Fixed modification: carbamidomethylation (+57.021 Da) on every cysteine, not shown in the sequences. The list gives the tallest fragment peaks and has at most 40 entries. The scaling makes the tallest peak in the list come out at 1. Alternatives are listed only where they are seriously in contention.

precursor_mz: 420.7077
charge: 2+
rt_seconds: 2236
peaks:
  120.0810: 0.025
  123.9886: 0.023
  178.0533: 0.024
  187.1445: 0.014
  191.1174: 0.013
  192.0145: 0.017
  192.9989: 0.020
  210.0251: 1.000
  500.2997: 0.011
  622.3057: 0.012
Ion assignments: F immonium 120.0810, a2 191.1174, y5 622.3057
Proposed sequence: AFLACMK
Conf.: low, 60%

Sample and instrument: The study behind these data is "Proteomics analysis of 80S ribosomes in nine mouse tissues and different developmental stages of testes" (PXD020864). Species sampled: Mus musculus. Recorded for this sample: material: kidney; time: adult; extract: 80S ribosome (monosome) proteins. Proteolysis was carried out with trypsin. Acquisition: HCD on Orbitrap Fusion Lumos.